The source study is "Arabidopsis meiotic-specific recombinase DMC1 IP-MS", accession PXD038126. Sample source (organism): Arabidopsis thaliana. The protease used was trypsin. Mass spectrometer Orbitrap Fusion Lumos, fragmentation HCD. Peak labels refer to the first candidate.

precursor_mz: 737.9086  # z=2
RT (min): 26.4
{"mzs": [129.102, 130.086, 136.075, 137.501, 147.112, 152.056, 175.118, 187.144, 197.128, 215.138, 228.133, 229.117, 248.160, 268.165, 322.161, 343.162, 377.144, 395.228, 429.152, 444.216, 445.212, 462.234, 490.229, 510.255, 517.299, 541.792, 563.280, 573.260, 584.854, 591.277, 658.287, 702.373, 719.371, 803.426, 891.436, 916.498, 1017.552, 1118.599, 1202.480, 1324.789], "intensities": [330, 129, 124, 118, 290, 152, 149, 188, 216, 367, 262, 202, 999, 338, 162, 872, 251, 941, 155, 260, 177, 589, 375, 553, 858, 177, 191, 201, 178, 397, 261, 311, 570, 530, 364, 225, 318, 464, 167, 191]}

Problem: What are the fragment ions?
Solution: y1 at 147.112 | y2 at 248.160 | y5 at 517.299 | y7 at 702.373 | y8 at 803.426 | y9 at 916.498 | y10 at 1017.552 | y11 at 1118.599 | b2 at 215.138 | y1-H2O at 129.102 | y1-NH3 at 130.086 | b2-H2O at 197.128 | b3-H2O at 268.165 | a2 at 187.144

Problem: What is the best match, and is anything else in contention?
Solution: ITAATTLTGQPATTK
Match confidence: firm, 99%

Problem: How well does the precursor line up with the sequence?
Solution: That is an error of -0.8 ppm, since the calculated m/z is 737.9092.

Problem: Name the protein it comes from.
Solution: Subtilisin-like protease SBT3.13 (SBT3.13, Q8GUK4), residues 485 to 499 (not unique: other genes encoding it, 3).